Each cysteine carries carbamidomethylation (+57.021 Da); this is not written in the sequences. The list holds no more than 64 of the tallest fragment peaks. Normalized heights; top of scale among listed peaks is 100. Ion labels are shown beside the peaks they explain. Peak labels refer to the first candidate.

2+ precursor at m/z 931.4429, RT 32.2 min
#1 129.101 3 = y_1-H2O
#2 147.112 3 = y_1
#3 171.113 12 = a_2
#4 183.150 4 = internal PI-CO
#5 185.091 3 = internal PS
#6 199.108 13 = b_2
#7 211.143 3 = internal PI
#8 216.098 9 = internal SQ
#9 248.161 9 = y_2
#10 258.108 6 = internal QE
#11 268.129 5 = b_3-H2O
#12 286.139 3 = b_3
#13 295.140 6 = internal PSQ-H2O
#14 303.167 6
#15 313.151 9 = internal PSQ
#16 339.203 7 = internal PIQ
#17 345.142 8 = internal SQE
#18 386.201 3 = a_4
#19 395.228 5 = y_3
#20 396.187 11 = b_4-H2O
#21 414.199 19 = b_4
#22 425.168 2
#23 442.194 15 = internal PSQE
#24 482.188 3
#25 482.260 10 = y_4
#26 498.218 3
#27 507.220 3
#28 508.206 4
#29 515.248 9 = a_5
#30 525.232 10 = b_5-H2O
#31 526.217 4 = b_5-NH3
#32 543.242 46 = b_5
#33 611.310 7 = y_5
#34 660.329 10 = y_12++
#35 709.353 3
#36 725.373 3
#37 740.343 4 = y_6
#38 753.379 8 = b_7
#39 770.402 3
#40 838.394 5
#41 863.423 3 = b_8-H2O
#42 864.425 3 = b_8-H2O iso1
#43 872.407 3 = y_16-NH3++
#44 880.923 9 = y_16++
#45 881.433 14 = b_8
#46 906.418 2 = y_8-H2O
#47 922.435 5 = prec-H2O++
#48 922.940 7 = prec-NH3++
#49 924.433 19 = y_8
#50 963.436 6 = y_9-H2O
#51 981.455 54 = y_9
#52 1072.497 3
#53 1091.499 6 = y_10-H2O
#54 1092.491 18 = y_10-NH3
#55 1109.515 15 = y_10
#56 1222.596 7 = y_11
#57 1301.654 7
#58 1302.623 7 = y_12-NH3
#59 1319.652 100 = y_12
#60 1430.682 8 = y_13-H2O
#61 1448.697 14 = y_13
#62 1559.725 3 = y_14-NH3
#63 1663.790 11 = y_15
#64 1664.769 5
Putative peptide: TPSQEPIQGPSEESFTK (near certain)
Molecular formula: C80H124N20O31; Calculated monoisotopic mass: 1860.8741 Da; Share of listed intensity explained: 92%; Cleavages seen: 15 of 16; Observed mass: 1860.871 Da

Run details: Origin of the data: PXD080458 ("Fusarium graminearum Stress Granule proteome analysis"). Sample: Fusarium graminearum. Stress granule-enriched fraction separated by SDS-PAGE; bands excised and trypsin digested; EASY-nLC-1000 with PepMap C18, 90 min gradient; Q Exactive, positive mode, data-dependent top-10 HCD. Conditions of this sample: extract: stress granule-enriched fraction. Cleavage enzyme: trypsin. The measurements were made on Q Exactive.